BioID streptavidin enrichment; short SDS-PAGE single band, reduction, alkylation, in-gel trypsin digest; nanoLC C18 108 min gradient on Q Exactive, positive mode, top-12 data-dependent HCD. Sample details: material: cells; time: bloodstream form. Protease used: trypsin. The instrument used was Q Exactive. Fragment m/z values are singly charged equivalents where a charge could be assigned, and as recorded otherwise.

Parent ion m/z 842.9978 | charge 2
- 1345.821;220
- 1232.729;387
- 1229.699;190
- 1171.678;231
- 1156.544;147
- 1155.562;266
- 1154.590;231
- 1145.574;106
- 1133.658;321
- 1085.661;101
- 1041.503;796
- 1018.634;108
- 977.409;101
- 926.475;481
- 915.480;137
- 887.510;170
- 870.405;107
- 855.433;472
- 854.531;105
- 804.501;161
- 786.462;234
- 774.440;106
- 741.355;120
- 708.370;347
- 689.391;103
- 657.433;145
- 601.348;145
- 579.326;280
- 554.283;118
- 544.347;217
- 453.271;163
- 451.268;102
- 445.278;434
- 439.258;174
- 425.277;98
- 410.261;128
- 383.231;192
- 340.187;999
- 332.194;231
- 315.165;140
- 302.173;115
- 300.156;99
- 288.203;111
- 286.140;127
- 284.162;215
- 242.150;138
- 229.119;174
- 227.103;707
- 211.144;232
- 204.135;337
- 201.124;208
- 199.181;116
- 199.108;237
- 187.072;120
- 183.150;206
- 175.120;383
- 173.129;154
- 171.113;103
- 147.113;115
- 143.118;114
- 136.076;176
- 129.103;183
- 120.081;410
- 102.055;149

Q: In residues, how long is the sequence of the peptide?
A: 15 amino acid residues.

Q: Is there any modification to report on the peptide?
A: None to report.

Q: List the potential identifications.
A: IPELVDTIFLVLQGK (confidence 0.99)

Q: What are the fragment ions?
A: y1+ (147.113); y2+ (204.135); y3+ (332.194); y4+ (445.278); y5+ (544.347); y6+ (657.433); y7+ (804.501); y9+ (1018.634); y10+ (1133.658); y11+ (1232.729); y12+ (1345.821); y14++ (786.462); b2+ (211.144); b3+ (340.187); b4+ (453.271); y1-H2O+ (129.103); y3-NH3+ (315.165); a2+ (183.150); a4+ (425.277); int PELV (439.258); int PELVD (554.283); E immonium (102.055); F immonium (120.081)

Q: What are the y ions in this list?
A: y1, y2, y3, y4, y5, y6, y7, y9, y10, y11, y12 and y14.

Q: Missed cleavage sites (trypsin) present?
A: Zero missed sites.